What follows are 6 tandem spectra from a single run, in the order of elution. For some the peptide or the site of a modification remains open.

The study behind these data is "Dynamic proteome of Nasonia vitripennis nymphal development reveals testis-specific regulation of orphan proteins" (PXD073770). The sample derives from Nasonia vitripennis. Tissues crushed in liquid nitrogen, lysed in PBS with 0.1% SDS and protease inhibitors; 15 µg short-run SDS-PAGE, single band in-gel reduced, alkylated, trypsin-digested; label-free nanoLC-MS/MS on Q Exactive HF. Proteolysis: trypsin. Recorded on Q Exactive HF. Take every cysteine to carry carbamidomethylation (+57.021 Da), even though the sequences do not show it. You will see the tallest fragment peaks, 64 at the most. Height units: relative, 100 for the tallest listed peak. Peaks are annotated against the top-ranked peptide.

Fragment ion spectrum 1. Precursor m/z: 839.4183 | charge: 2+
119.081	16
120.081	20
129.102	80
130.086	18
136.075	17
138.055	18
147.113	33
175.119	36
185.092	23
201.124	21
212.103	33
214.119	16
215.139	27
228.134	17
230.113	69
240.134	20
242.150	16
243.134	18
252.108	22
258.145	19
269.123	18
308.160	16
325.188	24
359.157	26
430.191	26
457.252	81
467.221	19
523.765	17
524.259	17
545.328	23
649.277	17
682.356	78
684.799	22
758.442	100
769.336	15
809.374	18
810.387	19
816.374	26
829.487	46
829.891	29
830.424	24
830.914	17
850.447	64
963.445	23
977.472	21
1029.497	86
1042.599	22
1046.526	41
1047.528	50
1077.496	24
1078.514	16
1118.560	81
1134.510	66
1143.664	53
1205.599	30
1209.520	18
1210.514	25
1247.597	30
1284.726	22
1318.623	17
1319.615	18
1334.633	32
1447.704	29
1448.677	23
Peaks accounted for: 120.081 is imm. F, 129.102 is y1-18, 130.086 is y1-17, 136.075 is imm. Y, 147.113 is y1, 212.103 is b2-18, 230.113 is b2, 258.145 is y2-17, 269.123 is int PGN, 325.188 is b3-18, 682.356 is y5, 809.374 is b8-18, 850.447 is y7, 977.472 is b10-18, 1118.560 is y10, 1205.599 is y11, 1334.633 is y12
Best candidate: QTIESPGNPAPFYQK as its M+1 isotope
Conf.: high, 99%
Alternative assignments: nothing close

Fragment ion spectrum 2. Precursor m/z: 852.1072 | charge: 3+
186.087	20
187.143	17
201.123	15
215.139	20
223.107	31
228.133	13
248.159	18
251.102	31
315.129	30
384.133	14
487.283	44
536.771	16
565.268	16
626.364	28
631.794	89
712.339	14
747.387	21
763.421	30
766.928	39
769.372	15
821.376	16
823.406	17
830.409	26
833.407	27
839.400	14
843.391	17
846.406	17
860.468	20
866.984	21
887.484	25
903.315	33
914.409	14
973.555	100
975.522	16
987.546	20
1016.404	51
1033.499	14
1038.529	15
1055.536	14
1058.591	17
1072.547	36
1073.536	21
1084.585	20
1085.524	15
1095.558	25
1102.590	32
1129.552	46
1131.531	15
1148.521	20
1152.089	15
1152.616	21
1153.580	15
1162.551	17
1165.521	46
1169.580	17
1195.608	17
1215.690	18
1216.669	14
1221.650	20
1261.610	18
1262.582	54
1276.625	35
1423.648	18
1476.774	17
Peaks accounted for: 223.107 is a2, 248.159 is y2, 251.102 is b2, 487.283 is y8^2, 626.364 is y5, 763.421 is y6, 821.376 is b7, 830.409 is b14-18^2, 839.400 is b14^2, 866.984 is y14^2, 973.555 is y8, 1084.585 is y9-18, 1095.558 is y18^2, 1102.590 is y9, 1152.089 is y19^2, 1153.580 is b19^2, 1195.608 is y20^2, 1215.690 is y10, 1476.774 is y12
Best candidate: YSLDDNIKQNFLEPLHHLQTK as its M+1 isotope
Conf.: high, 98%
Alternative assignments: nothing close

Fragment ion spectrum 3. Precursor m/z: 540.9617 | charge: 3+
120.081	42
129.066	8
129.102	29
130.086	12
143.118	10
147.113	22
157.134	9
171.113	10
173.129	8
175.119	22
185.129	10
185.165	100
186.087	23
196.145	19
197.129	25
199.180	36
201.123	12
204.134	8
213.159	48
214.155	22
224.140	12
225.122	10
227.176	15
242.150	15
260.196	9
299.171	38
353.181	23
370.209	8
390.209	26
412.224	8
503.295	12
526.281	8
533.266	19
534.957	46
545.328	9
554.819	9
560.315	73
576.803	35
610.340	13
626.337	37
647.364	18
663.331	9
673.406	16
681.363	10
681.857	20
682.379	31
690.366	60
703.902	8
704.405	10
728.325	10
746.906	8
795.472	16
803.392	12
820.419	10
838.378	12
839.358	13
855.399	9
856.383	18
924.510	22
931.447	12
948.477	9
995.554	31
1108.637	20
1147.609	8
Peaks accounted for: 175.119 is y1, 214.155 is a2, 224.140 is b2-18, 225.122 is b2-17, 242.150 is b2, 299.171 is int QLG, 353.181 is b3-17, 370.209 is b3, 390.209 is y3, 503.295 is y4, 526.281 is y9^2, 534.957 is precursor-18^3, 560.315 is y5, 576.803 is y10^2, 626.337 is y11^2, 673.406 is y6, 681.363 is y12-18^2, 681.857 is y12-17^2, 690.366 is y12^2, 746.906 is y13^2, 803.392 is b7-17, 820.419 is b7, 931.447 is b8-17, 948.477 is b8
Best candidate: QLQVTLDQLGISQR plus a sodium ion in place of a proton (+21.982 Da), site not determined
Conf.: fairly high, 90%
Alternative assignments: nothing close

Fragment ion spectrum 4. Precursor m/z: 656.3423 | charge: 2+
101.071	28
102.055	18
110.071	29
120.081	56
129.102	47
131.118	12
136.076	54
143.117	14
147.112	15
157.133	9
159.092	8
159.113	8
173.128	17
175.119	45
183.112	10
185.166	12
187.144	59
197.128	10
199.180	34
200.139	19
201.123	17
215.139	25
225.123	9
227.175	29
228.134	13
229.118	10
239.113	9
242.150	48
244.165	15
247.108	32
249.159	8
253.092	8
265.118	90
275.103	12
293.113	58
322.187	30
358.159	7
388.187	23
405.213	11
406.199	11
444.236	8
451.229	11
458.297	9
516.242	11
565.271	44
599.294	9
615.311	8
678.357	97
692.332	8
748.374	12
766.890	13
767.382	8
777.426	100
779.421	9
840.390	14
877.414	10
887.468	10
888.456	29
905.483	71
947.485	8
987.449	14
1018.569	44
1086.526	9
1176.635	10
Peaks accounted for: 101.071 is imm. Q, 102.055 is a1, 120.081 is imm. F, 136.076 is imm. Y, 175.119 is y1, 200.139 is int QV-28, 228.134 is int QV, 242.150 is int LQ, 265.118 is a2, 275.103 is b2-18, 293.113 is b2, 322.187 is y2, 388.187 is b3-18, 405.213 is int YLQ, 406.199 is b3, 444.236 is y7-18^2, 451.229 is y3, 516.242 is b4-18, 565.271 is y4, 615.311 is b5-18, 678.357 is y5, 777.426 is y6, 887.468 is y7-18, 888.456 is y7-17, 905.483 is y7, 1018.569 is y8
Best candidate: EYLQVLNEFR as its M+1 isotope
Conf.: high, 99%
Alternative assignments: nothing close

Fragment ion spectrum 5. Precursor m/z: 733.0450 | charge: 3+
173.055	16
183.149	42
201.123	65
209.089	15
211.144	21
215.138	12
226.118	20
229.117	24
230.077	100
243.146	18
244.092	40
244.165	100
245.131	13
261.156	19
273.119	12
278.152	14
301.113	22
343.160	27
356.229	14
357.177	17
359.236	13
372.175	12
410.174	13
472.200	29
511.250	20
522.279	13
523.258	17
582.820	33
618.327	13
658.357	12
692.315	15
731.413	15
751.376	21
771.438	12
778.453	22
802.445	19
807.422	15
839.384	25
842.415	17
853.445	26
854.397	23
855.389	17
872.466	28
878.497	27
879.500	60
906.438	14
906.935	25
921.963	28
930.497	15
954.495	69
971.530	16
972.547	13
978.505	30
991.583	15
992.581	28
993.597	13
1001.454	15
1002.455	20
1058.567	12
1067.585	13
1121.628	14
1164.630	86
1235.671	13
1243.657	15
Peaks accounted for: 692.315 is y6, 839.384 is y7, 872.466 is b7, 954.495 is b8-17, 971.530 is b8
Best candidate: QVRPDLYVAAELFTNSDQK as its M+3 isotope
Conf.: low, 45%
Alternative assignments: another sequence or form (low, 55%)

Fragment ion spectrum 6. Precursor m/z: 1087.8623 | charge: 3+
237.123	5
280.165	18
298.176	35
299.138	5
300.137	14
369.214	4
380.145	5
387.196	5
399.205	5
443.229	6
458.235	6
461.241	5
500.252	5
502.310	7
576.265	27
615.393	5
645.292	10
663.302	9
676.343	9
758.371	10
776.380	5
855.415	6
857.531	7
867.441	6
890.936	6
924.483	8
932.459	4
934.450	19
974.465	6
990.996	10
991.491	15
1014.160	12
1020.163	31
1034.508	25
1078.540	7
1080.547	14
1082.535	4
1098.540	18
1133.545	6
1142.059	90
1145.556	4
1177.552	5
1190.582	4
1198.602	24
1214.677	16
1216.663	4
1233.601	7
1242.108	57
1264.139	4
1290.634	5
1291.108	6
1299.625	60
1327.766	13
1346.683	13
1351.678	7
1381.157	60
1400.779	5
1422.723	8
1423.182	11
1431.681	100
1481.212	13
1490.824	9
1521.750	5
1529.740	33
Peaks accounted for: 280.165 is int PVT-18, 298.176 is int PVT, 300.137 is b3, 380.145 is int TYD, 387.196 is y3, 399.205 is b4, 458.235 is y4, 461.241 is int PVTY, 500.252 is b5, 576.265 is int PVTYD, 663.302 is int PVTYDS, 676.343 is y11^2, 855.415 is y15^2, 867.441 is y7, 890.936 is y16^2, 934.450 is y17^2, 990.996 is y18^2, 991.491 is y18^2 M+1, 1020.163 is y28^3, 1034.508 is y19^2, 1080.547 is y9, 1098.540 is y20^2, 1133.545 is y21-17^2, 1142.059 is y21^2, 1177.552 is y10-18, 1198.602 is y22^2, 1233.601 is y23-17^2, 1242.108 is y23^2, 1290.634 is y24-18^2, 1291.108 is y24-17^2, 1299.625 is y24^2, 1351.678 is y11, 1381.157 is y25^2, 1423.182 is y26-17^2, 1431.681 is y26^2, 1481.212 is y27^2, 1529.740 is y28^2
Best candidate: AMPVTYDSISQSISATAADRDNVYFVAPDR as its M+1 isotope
Conf.: high, 99%
Alternative assignments: nothing close